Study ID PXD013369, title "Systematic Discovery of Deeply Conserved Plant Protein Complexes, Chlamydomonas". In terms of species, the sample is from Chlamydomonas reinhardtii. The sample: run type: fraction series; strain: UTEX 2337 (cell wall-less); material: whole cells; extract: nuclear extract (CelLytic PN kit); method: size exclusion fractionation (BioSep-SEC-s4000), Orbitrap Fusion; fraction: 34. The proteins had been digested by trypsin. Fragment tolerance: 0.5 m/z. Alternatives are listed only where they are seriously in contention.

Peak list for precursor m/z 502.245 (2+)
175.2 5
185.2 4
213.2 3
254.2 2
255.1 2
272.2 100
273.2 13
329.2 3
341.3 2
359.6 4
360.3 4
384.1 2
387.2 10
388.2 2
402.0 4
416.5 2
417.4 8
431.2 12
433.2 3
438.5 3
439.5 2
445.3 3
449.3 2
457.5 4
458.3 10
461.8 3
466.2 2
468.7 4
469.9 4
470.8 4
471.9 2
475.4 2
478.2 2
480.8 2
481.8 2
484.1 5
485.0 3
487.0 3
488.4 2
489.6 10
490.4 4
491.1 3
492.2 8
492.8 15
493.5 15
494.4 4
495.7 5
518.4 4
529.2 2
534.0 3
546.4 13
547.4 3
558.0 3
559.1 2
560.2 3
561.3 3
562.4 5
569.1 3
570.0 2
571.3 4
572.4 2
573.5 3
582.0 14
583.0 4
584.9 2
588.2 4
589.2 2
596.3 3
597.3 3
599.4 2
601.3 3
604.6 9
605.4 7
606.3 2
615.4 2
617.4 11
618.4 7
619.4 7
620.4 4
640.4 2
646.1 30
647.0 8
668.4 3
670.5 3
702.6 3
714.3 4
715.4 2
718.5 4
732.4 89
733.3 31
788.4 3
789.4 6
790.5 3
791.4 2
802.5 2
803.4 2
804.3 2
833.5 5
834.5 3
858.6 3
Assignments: {"175.2": "y1", "272.2": "y2", "387.2": "y3", "458.3": "y4", "571.3": "y5", "833.5": "y7", "433.2": "b4", "546.4": "b5", "617.4": "b6", "732.4": "b7", "254.2": "y2-18", "599.4": "b6-18", "714.3": "b7-18", "493.5": "precursor-18^2+", "388.2": "y3 iso1", "547.4": "b5 iso1", "715.4": "b7-18 iso1", "733.3": "b7 iso1", "834.5": "y7 iso1"}
Hits: {"VADM(+15.99)LADPR": "almost certain"}
Intensity explained: 47%
Bond coverage: 6 of 8
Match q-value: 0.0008
Stretches of unproven order: V1-A2, D3-M4